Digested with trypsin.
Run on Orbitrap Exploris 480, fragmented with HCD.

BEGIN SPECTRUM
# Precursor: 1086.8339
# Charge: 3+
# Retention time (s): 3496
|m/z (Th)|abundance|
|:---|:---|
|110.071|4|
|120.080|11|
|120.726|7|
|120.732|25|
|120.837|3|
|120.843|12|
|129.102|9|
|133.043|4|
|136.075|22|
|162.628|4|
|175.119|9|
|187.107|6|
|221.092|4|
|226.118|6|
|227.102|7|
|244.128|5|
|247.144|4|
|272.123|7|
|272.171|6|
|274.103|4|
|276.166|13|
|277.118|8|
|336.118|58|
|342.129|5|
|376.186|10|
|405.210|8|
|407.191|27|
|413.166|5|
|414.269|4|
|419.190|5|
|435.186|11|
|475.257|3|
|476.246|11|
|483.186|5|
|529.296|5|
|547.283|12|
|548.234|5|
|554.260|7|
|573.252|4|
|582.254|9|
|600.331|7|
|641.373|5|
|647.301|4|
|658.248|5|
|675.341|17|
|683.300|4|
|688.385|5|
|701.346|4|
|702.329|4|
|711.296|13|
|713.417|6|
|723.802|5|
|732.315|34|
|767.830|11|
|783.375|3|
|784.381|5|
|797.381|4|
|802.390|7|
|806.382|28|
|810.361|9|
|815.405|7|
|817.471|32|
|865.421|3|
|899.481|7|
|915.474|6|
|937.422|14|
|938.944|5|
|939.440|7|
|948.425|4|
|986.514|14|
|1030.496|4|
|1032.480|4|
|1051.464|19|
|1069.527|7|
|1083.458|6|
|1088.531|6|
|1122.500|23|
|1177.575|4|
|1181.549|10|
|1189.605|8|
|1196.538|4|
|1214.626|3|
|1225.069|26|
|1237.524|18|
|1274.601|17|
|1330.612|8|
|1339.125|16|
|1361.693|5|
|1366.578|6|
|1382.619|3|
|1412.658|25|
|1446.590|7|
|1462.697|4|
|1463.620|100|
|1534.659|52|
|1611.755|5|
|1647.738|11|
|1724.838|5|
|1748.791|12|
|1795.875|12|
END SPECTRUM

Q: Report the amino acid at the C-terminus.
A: R (arginine).

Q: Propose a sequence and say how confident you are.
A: YGDVFEVSGELADKTIAPEDANMMQAAETR
Est. probability: 0.99

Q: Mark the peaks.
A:
- y13, 1463.620
- b3, 336.118
- y14, 1534.659
- y13++, 732.315
- y7, 806.382
- a4, 407.191
- y23++, 1225.069
- y26++, 1412.658
- y10, 1122.500
- immonium Y, 136.075
- y9, 1051.464
- y11, 1237.524
- y6, 675.341
- y24++, 1274.601
- y25++, 1339.125
- y8, 937.422
- y2, 276.166
- b6, 711.296
- b17, 1795.875
- y5, 547.283
- y16, 1748.791
- y15, 1647.738
- b4, 435.186
- immonium F, 120.080
- y14++, 767.830
- y4, 476.246
- y22++, 1181.549
- VFE internal, 376.186
- y1, 175.119
- b7, 810.361
- b5, 582.254
- y25-NH3++, 1330.612
- y3, 405.210
- FE internal, 277.118
- PE internal, 227.102
- y13-NH3, 1446.590
- GDV internal, 272.123
- a5, 554.260
- y17++ M+1, 939.440
- y12, 1366.578
- b10, 1083.458
- VS internal, 187.107
- PED internal, 342.129
- y13-NH3++, 723.802
- APED internal, 413.166
- y17++, 938.944
- GDVF internal, 419.190
- b15, 1611.755
- PEDANM internal, 658.248
- DK internal, 244.128
- b16, 1724.838
- VF internal, 247.144
- b2, 221.092
- b15-H2O++, 797.381
- SGE internal, 274.103
- b11, 1196.538
- y29+++, 1032.480
- KTIA internal, 414.269
- a6, 683.300
- b13, 1382.619
- VFEV internal, 475.257